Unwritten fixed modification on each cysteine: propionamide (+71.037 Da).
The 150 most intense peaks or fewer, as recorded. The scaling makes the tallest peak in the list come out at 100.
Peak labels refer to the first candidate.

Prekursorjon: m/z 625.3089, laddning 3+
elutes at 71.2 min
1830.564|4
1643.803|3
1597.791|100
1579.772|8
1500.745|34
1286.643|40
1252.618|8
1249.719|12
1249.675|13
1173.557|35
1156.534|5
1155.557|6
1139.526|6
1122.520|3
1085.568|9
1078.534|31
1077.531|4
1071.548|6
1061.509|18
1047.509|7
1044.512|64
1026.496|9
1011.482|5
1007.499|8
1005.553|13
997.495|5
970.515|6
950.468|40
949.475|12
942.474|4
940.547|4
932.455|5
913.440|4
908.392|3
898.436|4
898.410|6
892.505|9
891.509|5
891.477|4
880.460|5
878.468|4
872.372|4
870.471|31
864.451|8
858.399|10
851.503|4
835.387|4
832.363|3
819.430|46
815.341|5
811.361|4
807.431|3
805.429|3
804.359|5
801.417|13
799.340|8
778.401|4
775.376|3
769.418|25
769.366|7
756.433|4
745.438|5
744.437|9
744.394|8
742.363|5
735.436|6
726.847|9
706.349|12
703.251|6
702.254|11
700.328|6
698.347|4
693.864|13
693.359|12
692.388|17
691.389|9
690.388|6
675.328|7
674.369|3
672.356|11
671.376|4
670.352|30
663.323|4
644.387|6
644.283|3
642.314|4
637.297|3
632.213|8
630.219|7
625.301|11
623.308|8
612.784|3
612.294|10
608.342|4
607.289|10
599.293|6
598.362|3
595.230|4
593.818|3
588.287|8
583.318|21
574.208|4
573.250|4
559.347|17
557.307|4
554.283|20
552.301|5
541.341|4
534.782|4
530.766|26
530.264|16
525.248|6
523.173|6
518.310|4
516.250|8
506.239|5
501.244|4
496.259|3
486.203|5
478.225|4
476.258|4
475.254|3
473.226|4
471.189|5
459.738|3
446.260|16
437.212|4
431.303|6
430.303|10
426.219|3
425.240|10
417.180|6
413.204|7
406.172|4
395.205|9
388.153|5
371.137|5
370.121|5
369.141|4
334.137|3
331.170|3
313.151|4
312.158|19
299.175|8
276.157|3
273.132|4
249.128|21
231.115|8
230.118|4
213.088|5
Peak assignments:
ion	m/z
y2	276.157
y4	446.260
y5	583.318
y6	670.352
y7	769.418
y8	870.471
y9	1044.512
y10	1173.557
y11	1286.643
y12(2+)	693.359
y13	1500.745
y14	1597.791
y9-18	1026.496
y10-18	1155.557
y10-17	1156.534
y13-17(2+)	742.363
y14-18	1579.772
b4-18	471.189
a2	249.128
prec(3+)	625.301
int. PDV	312.158
int. VSHA	395.205
int. LEC	417.180
int. PDVL	425.240
int. HAVE	437.212
int. VLEC	516.250
int. PDVLE	554.283
y12(2+) isotope	693.864
Call: EFPDVLECTVSHAVEK
Match confidence: 99%
Modified residues: only the fixed ones
Chemical formula: C82H128N20O28S
Calculated mass: 1872.8928 Da
Error: +6.5 ppm
Intensity explained: 40%
Bonds covered: 12 of 15
Protein's organism: Homo sapiens
Residues whose order the peaks leave open: E1-F2, A13-V14, E15-K16

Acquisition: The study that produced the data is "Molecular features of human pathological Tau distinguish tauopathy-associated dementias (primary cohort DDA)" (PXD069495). The sample analysed here came from Homo sapiens. Digest: trypsin. Mass spectrometer used: timsTOF Pro.